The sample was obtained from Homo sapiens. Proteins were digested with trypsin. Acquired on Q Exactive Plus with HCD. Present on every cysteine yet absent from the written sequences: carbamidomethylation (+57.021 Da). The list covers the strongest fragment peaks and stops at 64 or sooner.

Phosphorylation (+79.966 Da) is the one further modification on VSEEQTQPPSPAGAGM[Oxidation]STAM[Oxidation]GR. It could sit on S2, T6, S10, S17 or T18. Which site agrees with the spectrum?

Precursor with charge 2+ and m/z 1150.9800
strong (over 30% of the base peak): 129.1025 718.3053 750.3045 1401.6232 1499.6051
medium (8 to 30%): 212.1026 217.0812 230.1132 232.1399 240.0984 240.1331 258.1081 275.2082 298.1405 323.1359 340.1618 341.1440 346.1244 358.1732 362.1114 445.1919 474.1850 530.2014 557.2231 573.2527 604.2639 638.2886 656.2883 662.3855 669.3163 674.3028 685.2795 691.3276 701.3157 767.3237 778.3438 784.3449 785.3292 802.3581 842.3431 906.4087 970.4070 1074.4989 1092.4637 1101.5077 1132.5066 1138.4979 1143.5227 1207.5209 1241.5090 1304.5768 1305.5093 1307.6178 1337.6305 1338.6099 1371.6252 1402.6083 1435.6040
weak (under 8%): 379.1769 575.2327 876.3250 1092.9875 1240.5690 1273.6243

The modification is located at S10, i.e. VSEEQTQPPS[Phospho]PAGAGM[Oxidation]STAM[Oxidation]GR. The modification must be on S10, not on T6, to fit b6 at 674.3028, y15²⁺ at 750.3045 and b7 at 802.3581. With the modification on S10 there is a fit to y8 at 842.3431, y10 at 970.4070 and y12 at 1138.4979; with it on S17 there is not. The fragment evidence, b5 at 573.2527, y15²⁺ at 750.3045 and b7 at 802.3581, agrees with S10 but not with S2.

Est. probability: 99%
Matched peaks: 212.1026 (int QT-H2O), 217.0812 (int SE), 230.1132 (int QT), 232.1399 (y2), 240.0984 (int EQ-H2O), 258.1081 (int EQ), 298.1405 (b3-H2O), 340.1618 (int QTQ-H2O), 346.1244 (int SEE), 358.1732 (int QTQ), 362.1114 (int PPS[Phospho]), 379.1769 (y3), 445.1919 (b4), 474.1850 (int SEEQ), 530.2014 (int PPS[Phospho]PA), 573.2527 (b5), 604.2639 (y13-H3PO4²⁺), 638.2886 (y6), 656.2883 (b6-H2O), 674.3028 (b6), 701.3157 (y15-H3PO4²⁺), 718.3053 (y15-CH4SO²⁺), 750.3045 (y15²⁺), 767.3237 (y7-H2O), 784.3449 (b7-H2O), 785.3292 (y7), 802.3581 (b7), 842.3431 (y8), 906.4087 (y10-CH4SO), 970.4070 (y10), 1074.4989 (y12-CH4SO), 1138.4979 (y12), 1207.5209 (y13-H3PO4), 1304.5768 (y14-H3PO4), 1305.5093 (y13), 1401.6232 (y15-H3PO4), 1435.6040 (y15-CH4SO), 1499.6051 (y15)